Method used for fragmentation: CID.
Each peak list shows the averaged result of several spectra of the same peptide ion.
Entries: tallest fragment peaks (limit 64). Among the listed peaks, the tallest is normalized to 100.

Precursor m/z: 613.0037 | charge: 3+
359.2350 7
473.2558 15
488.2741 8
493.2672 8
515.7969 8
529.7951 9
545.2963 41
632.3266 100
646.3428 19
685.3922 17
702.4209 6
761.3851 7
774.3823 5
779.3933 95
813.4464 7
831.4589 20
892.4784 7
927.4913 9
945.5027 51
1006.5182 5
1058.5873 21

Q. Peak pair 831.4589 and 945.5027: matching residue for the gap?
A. A gap of 114.0438 fits asparagine (N), residue mass 114.0429.

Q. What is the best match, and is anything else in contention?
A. ELIHPIQNLFSGELAR, 99%

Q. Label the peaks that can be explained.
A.
y_6: 632.3266
y_7: 779.3933
b_8: 945.5027
y_5: 545.2963
b_9: 1058.5873
b_7: 831.4589
b_6-H2O: 685.3922
b_8^2+: 473.2558
b_8-H2O: 927.4913
b_9^2+: 529.7951
y_4: 488.2741
b_4: 493.2672
b_7-H2O: 813.4464
y_7-H2O: 761.3851
y_8: 892.4784
y_3: 359.2350
y_9: 1006.5182

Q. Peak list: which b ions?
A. b4, b7, b8 and b9.

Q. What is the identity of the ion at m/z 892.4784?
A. m/z 892.4784: y_8, the last 8 residues (LFSGELAR), charge 1+.